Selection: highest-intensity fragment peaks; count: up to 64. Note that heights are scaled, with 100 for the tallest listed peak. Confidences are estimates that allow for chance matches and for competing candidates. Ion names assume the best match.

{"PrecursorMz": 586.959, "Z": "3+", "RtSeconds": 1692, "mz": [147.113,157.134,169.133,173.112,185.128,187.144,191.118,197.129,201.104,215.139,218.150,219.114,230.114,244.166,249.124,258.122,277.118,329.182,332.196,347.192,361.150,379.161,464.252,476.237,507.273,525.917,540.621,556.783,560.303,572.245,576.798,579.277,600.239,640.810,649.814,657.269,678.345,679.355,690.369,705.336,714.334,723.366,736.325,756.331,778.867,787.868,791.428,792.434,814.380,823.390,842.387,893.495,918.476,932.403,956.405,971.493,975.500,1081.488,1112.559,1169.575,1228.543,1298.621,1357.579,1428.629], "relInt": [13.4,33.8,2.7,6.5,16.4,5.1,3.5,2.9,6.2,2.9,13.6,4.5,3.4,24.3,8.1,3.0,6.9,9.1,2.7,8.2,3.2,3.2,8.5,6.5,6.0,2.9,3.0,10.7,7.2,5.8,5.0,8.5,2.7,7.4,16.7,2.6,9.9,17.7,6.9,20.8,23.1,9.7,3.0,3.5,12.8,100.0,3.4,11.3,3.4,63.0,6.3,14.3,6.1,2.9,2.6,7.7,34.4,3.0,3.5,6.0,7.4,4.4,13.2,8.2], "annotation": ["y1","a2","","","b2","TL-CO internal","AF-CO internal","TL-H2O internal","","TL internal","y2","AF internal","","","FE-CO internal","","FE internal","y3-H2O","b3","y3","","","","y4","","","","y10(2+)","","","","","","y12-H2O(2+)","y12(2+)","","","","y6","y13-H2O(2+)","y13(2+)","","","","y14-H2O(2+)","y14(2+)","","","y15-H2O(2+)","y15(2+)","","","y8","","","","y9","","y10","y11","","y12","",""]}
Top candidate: LAFEEGHGVETLEEAK, 99%
Formula: C77H119N19O28
Calculated mass: 1757.8472 Da
Intensity explained: 67%
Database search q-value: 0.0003
Measured neutral mass: 1757.855 Da

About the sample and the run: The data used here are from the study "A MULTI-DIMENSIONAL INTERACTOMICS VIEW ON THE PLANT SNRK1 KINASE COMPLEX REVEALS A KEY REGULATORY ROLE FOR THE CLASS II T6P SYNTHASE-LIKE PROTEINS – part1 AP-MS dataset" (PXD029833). Source organism: Arabidopsis thaliana. The study maps the protein interaction landscape of the plant SnRK1 kinase complex in Arabidopsis. This part holds affinity purification–mass spectrometry runs of GSrhino-tagged SnRK1 subunits and interactors, expressed in cell cultures or seedlings, with some experiments using DSP cross-linking or digitonin. The peptides result from digestion with trypsin.